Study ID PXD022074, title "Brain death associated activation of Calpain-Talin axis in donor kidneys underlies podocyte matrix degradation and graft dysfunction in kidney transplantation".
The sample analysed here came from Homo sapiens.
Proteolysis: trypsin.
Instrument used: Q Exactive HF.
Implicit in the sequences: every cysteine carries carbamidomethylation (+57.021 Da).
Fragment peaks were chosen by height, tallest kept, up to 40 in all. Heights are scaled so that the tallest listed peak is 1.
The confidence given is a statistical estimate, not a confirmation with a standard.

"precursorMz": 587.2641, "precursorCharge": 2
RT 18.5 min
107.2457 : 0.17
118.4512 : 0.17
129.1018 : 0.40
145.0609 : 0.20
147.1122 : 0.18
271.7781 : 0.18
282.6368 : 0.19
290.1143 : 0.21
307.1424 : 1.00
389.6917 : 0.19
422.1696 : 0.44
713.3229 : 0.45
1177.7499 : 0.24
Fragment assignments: [(147.1122, "y1"), (307.1424, "y2"), (422.1696, "y3"), (713.3229, "y5"), (145.0609, "b2"), (129.1018, "y1-H2O"), (290.1143, "y2-NH3")]
Matches: {"GSNTTYKDCK": 0.99}
Monoisotopic mass: 1172.5132 Da
Error: +0.4 ppm
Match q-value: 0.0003
Protein: Mth938 domain-containing protein (AAMDC, Q9H7C9)
Residues: 18-27
Taxon: Homo sapiens
Residues whose order the peaks leave open: G1-S2, N3-T5, Y6-K7